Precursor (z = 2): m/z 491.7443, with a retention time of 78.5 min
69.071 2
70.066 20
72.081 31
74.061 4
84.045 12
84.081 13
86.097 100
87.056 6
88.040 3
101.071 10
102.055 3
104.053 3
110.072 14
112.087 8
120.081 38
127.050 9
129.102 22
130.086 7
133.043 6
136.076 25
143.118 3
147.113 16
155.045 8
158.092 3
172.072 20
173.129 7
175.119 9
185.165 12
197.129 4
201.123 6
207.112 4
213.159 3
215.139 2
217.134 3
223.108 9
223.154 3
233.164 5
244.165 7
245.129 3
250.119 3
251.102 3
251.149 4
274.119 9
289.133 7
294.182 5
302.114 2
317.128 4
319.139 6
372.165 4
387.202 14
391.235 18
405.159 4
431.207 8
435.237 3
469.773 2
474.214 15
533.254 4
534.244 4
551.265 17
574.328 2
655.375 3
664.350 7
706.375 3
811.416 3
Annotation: 147.113 y1+, 294.182 y2+, 391.235 y3+, 551.265 y4+, 664.350 y5+, 811.416 y6+, 172.072 b2+, 319.139 b3+, 129.102 y1-H2O+, 130.086 y1-NH3+, 533.254 y4-H2O+, 155.045 b2-NH3+, 302.114 b3-NH3+, 217.134 internal PF-CO, 245.129 internal PF, 274.119 internal IC[Carbamidomethyl], 405.159 internal C[Carbamidomethyl]PF, 70.066 P immonium, 84.081 K-NH3 immonium, 86.097 L/I immonium, 87.056 N immonium, 120.081 F immonium, 133.043 C(cam) immonium
Candidate peptides: {"GNFIC[Carbamidomethyl]PFK": 0.99}
Mass error: -0.2 ppm
Source protein: Uncharacterized protein (NEMVEDRAFT_v1g239906, A7RQ40)
Protein's organism: Nematostella vectensis
Neutral mass: 981.474 Da

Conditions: Organism: Nematostella vectensis. The study compares proteomes, especially toxin abundances, across life stages of the sea anemone Nematostella vectensis. Unfertilized eggs (4 replicates) were re-run separately from other stages to avoid carry-over of abundant adult toxins, and one adult female sample was re-run for comparability with the earlier dataset. Proteolysis was carried out with trypsin. The fragmentation method was HCD, and the measurements were made on Q Exactive.